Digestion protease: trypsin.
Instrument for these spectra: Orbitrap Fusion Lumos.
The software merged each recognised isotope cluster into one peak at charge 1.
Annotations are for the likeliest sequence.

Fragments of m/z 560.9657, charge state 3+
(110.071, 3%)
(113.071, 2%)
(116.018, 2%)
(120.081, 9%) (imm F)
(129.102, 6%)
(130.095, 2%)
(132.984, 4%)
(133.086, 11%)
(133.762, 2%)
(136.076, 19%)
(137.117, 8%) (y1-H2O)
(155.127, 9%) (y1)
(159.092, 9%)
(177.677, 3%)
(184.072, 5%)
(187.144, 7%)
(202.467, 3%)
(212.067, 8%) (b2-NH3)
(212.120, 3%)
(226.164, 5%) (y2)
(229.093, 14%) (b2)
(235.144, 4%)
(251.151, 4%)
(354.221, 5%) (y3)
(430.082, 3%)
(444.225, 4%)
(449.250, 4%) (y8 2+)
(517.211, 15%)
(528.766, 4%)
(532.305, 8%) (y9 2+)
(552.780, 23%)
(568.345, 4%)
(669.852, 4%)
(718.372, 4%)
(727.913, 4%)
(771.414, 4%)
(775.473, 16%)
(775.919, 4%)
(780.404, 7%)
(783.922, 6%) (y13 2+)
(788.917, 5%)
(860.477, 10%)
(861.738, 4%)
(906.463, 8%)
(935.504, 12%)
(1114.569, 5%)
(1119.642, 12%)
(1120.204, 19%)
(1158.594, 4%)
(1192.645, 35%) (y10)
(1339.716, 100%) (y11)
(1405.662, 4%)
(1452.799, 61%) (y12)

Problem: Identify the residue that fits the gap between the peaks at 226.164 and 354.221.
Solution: Subtraction gives 128.057, which matches the residue mass of glutamine (Q) (128.059).

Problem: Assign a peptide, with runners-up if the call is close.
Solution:
1. NNLFER(+10)PEGFLQAK(+8)	very high, 99%

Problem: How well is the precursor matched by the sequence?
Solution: Compared with the calculated m/z (560.9656), the error amounts to +0.1 ppm.

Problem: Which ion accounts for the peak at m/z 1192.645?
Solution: The ion observed at m/z 1192.645 is y10. It represents the last 10 residues (ERPEGFLQAK), charge 1+.

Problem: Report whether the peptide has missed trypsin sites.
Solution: There are none.